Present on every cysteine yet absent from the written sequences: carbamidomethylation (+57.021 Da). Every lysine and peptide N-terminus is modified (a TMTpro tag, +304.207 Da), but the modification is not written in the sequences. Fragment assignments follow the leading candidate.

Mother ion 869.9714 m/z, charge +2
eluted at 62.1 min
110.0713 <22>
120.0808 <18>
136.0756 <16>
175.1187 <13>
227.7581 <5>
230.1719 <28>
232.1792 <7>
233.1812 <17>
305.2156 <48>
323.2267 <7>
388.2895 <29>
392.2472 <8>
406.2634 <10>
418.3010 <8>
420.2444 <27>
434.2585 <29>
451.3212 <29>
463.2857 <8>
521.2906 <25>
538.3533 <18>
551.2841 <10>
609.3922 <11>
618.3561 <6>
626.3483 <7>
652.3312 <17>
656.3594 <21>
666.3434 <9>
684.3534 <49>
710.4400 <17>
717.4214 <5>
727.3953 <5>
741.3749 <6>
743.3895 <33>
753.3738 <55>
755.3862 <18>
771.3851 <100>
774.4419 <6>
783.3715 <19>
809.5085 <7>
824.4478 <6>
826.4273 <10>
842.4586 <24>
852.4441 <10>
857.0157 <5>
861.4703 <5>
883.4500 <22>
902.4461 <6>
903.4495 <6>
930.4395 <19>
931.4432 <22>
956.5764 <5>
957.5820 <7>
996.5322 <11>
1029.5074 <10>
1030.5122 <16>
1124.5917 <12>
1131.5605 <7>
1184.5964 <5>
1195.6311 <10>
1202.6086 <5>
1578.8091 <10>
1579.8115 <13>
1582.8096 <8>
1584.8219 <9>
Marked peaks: 451.3212 is y1 +K | 538.3533 is y2 +S | 609.3922 is y3 +A | 710.4400 is y4 +T | 809.5085 is y5 +V | 956.5764 is y6 +F | 420.2444 is b1 +D | 551.2841 is b2 +M | 652.3312 is b3 +T | 783.3715 is b4 +M | 930.4395 is b5 +F | 1029.5074 is b6 +V | 392.2472 is a1 | 902.4461 is a5 | 120.0808 is immonium F | 305.2156 is cleaved tag | 903.4495 is a5 isotope | 931.4432 is b5 isotope
Putative peptide: DMTMFVTASK
Confidence: 0.99
Mods: only the fixed ones
Calculated mass: 1737.9291 Da
Matched intensity: 29%
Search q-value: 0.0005
Organism: Homo sapiens
Precursor neutral mass: 1737.928 Da
Order not fixed by the main ion series: none

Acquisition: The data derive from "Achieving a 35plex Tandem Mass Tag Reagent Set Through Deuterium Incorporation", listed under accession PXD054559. The sample under study is from Homo sapiens. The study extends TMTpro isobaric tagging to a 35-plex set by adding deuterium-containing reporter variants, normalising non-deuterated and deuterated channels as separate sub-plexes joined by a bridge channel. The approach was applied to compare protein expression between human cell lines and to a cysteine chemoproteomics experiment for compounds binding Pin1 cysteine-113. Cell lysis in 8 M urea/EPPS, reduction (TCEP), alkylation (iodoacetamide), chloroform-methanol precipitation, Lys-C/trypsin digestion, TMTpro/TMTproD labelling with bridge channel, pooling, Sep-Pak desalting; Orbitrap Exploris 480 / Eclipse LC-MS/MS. Experimental condition: material: cells. The digest was prepared with trypsin. Tandem mass spectra were obtained by HCD.